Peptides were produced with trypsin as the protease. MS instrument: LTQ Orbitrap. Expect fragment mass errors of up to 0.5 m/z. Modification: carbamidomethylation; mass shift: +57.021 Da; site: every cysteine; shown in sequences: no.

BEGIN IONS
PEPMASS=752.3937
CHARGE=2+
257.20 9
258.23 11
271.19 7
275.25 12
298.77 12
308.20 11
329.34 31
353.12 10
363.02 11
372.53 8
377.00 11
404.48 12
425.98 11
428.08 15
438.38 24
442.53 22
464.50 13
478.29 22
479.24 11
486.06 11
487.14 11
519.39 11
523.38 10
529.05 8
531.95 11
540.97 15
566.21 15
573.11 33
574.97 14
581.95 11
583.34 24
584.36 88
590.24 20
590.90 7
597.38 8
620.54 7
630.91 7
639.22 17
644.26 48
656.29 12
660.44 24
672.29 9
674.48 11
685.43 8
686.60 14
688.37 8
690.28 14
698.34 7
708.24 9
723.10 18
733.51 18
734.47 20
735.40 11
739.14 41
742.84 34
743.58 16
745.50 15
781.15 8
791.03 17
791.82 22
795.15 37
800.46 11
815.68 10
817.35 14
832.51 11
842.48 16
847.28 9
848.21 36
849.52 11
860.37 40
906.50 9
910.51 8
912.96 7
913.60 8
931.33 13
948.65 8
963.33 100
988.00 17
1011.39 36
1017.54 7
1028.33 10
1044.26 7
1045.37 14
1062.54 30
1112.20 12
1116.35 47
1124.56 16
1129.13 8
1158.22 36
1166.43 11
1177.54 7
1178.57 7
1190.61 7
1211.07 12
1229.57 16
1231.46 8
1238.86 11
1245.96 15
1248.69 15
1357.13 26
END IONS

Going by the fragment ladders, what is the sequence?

Taking the precursor at m/z 752.3937 with its charge of 2+, we get a neutral mass of 1502.773 Da.

The y series is read from the C-terminus and starts from water plus a proton (19.018):
y2 275.25: +256.23 = a mass that would fit K/Q + K/Q
y? 573.11: +297.86 = a gap (residues unknown)
y? 644.26: +71.15 = A
y? 848.21: +203.95 = a mass that would fit F + G, or G + M(+15.99)
y? 963.33: +115.12 = D
y? 1062.54: +99.21 = V
y? 1177.54: +115.00 = D
y? 1248.69: +71.15 = A
Step from the last y ion to MH+: 255.09 = a mass that would fit R + V

For the b series, read from the N-terminus and start from a proton (1.007):
b? 656.29: +655.28 = a gap (residues unknown)
b? 860.37: +204.08 = a mass that would fit F + G, or G + M(+15.99)
b? 931.33: +70.96 = A
b? 1045.37: +114.04 = N
b? 1116.35: +70.98 = A
b? 1229.57: +113.22 = L/I
Whole peptide (MH+, less water) minus the last b ion: 256.20 = a mass that would fit K/Q + K/Q

Reading, N- to C-terminus: (255.09 Da)ADVD(204.08 Da)ANAL(256.23 Da) (unresolved stretches are given as masses). Leu and Ile weigh the same, so both are written L.

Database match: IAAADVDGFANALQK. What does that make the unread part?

Gap 255.09 -> IAA (255.158)
Gap 204.08 -> GF (204.090)
Gap 256.23 -> QK (256.154)
Total: 1502.773 Da calculated, 1502.773 Da from the precursor.

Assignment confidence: almost certain
Annotation:
275.25 y2
531.95 y10²⁺
573.11 y5
644.26 y6
656.29 b7
660.44 y13²⁺
743.58 precursor-H2O²⁺
848.21 y8
860.37 b9
931.33 b10
963.33 y9
1017.54 a11
1028.33 b11-NH3
1044.26 y10-H2O
1045.37 b11
1062.54 y10
1116.35 b12
1177.54 y11
1229.57 b13
1231.46 y12-NH3
1248.69 y12